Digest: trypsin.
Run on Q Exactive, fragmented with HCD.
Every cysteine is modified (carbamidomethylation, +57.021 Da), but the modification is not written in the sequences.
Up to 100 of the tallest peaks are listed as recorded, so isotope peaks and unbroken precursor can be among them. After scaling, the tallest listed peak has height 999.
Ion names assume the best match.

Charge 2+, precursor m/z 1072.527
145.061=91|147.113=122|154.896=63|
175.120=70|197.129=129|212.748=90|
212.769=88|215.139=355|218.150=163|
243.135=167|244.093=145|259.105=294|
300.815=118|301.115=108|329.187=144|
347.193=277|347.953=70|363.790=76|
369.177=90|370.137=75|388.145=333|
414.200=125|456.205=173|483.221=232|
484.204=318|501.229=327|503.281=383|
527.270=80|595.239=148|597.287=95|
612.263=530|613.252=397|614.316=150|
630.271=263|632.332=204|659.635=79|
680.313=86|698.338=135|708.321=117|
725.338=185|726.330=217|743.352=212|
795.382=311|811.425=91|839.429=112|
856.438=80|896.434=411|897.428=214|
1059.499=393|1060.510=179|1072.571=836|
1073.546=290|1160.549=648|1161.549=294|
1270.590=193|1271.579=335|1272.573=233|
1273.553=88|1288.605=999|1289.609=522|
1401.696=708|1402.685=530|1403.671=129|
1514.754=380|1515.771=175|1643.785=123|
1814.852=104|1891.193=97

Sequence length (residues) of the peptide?
Peptide length = 19 residues.

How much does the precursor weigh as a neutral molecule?
2143.039 Da, where the mass equals 2 times (m/z − 1.00728).

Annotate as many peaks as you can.
147.113 y1+ | 218.150 y2+ | 347.193 y3+ | 503.281 y5+ | 632.332 y6+ | 795.382 y7+ | 896.434 y8+ | 1059.499 y9+ | 1160.549 y10+ | 1288.605 y11+ | 1401.696 y12+ | 1514.754 y13+ | 1643.785 y14+ | 1814.852 y16+ | 243.135 b2+ | 501.229 b5+ | 630.271 b6+ | 743.352 b7+ | 856.438 b8+ | 329.187 y3-H2O+ | 614.316 y6-H2O+ | 1270.590 y11-H2O+ | 1271.579 y11-NH3+ | 369.177 b4-H2O+ | 483.221 b5-H2O+ | 484.204 b5-NH3+ | 612.263 b6-H2O+ | 613.252 b6-NH3+ | 725.338 b7-H2O+ | 726.330 b7-NH3+ | 839.429 b8-NH3+ | 215.139 a2+ | 145.061 int(SG) | 244.093 int(NE) | 259.105 int(SGN) | 301.115 int(GNE) | 388.145 int(SGNE) | 414.200 int(GNEL) | 1060.510 y9+ M+1 | 1161.549 y10+ M+1 | 1272.573 y11-NH3+ M+1 | 1289.609 y11+ M+1 | 1515.771 y13+ M+1

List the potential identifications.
{"EISGNELIQTYTYEGVEAK": "near certain"}

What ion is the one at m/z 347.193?
That peak, m/z 347.193, is y3+: the last 3 residues (EAK), charge 1+.

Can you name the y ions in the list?
y1, y2, y3, y5, y6, y7, y8, y9, y10, y11, y12, y13, y14 and y16.

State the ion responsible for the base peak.
m/z 1288.605 is due to y11+, that is, the last 11 residues (QTYTYEGVEAK), charge 1+.